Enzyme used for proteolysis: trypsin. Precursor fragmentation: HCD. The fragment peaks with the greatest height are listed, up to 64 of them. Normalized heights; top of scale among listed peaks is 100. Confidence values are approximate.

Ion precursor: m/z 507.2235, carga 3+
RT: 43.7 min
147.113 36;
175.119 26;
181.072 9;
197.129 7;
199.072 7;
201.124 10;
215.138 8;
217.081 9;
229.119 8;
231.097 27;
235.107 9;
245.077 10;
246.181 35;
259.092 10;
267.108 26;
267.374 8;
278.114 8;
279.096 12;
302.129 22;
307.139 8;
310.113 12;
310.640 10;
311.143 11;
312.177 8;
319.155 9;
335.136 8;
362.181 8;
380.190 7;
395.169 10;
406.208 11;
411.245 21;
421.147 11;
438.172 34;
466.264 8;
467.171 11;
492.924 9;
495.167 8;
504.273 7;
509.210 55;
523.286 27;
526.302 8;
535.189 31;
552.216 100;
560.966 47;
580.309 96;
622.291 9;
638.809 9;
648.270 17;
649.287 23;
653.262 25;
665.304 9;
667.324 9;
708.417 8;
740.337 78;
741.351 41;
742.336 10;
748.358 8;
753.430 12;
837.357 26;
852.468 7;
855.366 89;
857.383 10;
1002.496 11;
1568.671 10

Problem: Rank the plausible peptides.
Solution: [Carbamyl]-HEQNIDC[Carbamidomethyl]GGGYVK (secure)

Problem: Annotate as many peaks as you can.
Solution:
147.11,y1
246.18,y2
466.26,y4
523.29,y5
580.31,y6
740.34,y7
855.37,y8
181.07,b1
310.11,b2
438.17,b3
552.22,b4
665.30,b5
837.36,y8-H2O
421.15,b3-NH3
535.19,b4-NH3
648.27,b5-NH3
201.12,internal-ID-CO
229.12,internal-ID
278.11,internal-GGY
335.14,internal-GGGY

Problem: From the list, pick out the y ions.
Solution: y1, y2, y4, y5, y6, y7 and y8.